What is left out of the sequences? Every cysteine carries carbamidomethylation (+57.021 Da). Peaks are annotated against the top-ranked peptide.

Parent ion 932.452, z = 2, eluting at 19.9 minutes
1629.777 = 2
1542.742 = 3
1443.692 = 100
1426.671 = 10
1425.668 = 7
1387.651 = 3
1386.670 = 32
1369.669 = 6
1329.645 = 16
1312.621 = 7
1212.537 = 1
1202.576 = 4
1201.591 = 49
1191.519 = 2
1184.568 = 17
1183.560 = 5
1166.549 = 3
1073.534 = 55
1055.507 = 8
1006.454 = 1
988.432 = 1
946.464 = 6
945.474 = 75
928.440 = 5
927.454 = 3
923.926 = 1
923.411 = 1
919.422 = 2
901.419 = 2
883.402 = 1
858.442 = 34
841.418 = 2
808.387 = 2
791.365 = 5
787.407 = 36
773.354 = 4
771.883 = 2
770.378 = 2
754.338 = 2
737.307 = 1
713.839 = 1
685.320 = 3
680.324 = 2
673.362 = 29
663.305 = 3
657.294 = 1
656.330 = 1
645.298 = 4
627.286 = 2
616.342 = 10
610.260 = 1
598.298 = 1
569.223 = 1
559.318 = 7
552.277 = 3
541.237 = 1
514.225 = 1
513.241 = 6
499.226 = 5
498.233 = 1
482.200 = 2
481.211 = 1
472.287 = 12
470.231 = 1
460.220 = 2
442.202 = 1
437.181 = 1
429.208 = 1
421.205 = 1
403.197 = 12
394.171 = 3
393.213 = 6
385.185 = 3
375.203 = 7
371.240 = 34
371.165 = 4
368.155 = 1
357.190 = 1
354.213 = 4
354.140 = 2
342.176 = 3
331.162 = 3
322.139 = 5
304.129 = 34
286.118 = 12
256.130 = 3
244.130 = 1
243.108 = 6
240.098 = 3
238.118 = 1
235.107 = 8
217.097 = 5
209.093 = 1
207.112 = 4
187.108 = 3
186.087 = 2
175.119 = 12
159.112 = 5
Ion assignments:
175.119  y1+
371.240  y3+
472.287  y4+
559.318  y5+
616.342  y6+
673.362  y7+
787.407  y8+
858.442  y9+
945.474  y10+
1073.534  y11+
1201.591  y12+
1329.645  y13+
1386.670  y14+
1443.692  y15+
1542.742  y16+
771.883  y16++
1629.777  y17+
235.107  b2+
322.139  b3+
421.205  b4+
663.305  b7+
791.365  b8+
919.422  b9+
1006.454  b10+
354.213  y3-NH3+
656.330  y7-NH3+
770.378  y8-NH3+
841.418  y9-NH3+
927.454  y10-H2O+
928.440  y10-NH3+
1055.507  y11-H2O+
1184.568  y12-NH3+
1312.621  y13-NH3+
685.320  y14-NH3++
1425.668  y15-H2O+
1426.671  y15-NH3+
713.839  y15-NH3++
217.097  b2-H2O+
304.129  b3-H2O+
403.197  b4-H2O+
460.220  b5-H2O+
645.298  b7-H2O+
773.354  b8-H2O+
901.419  b9-H2O+
207.112  a2+
393.213  a4+
923.926  prec-NH3++
159.112  int. SV-CO
186.087  int. GQ
187.108  int. SV
243.108  int. GGQ
244.130  int. SVG
331.162  int. SSVG
342.176  int. VGGQ
371.165  int. GGQQ
385.185  int. QQQ
442.202  int. GQQQ
Peptide matches:
#1 FSSVGGQQQSANGGSTPVR [near certain, 99%]
Mods: none
Molecular formula: C76H122N26O29
Calculated monoisotopic mass: 1862.8871 Da
Intensity explained: 87%
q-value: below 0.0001
Protein: Serine/threonine-protein phosphatase 2A 56 kDa regulatory subunit (SMACR_02633, A0A8S9A3A6)
Precursor neutral mass: 1862.889 Da
Stretches of unproven order: F1-S2, P17-V18

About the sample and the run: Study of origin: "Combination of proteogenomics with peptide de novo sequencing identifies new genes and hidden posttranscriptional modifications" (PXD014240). Sampled organism(s): Sordaria macrospora. Conditions of this sample: strain: R19027 (wild type); genotype: wild type; genome: PRJNA391581; material: mycelium; time: 7 days; medium: BMM liquid medium; method: trypsin digestion, pH 8. Proteins were digested with trypsin.